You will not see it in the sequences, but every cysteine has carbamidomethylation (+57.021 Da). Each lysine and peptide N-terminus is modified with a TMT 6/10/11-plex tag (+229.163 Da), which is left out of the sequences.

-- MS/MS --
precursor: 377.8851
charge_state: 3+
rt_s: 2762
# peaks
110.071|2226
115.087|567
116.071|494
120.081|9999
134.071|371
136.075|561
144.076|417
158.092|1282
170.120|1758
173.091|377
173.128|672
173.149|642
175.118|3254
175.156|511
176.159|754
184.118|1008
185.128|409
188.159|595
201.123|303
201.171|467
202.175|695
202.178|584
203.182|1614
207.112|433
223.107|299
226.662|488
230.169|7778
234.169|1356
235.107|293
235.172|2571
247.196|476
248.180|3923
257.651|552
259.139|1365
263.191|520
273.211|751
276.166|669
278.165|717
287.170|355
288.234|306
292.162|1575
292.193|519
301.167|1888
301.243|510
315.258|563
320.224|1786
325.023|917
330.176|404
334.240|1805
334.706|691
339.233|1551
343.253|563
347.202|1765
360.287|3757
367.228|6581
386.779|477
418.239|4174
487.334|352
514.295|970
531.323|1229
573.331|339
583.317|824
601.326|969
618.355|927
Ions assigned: imm H at 110.071; imm F at 120.081; y1-NH3 at 158.092; int. AT at 173.091; int. SL-CO at 173.128; y1 at 175.118; b1++ at 184.118; int. LA at 185.128; int. SL at 201.123; int. FS-CO at 207.112; intact tag at 230.169; int. FS at 235.107; b2++ at 257.651; y2-NH3 at 259.139; y2 at 276.166; b3-H2O++ at 292.162; b3++ at 301.167; y3-NH3 at 330.176; a1 at 339.233; y3 at 347.202; b1 at 367.228; y4 at 418.239; b2 at 514.295; y5 at 531.323; a3 at 573.331; b3-H2O at 583.317; b3 at 601.326; y6 at 618.355
Candidates: {"HFSLAATR": "confident, 99%"}
Modifications: only the fixed ones | Formula: C48[13C]4H83N14[15N]O13 | Precursor error: -5.7 ppm | Share of listed intensity explained: 61% | Bond coverage: 7 of 7 | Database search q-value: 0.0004 | From protein: Tropomodulin-3 (Tmod3, Q9JHJ0) | Species: Mus musculus | Order not fixed by the main ion series: none

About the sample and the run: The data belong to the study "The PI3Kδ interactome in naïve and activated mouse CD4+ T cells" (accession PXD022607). The specimen is from Mus musculus. Sample conditions: material: CD4+ T cell blasts; extract: streptavidin affinity purification; mixed: p110δ-AviTag vs control pull-down, unstimulated vs TCR-stimulated. The peptides result from digestion with trypsin. Mass spectrometer: Q Exactive Plus. Fragmentation method: HCD.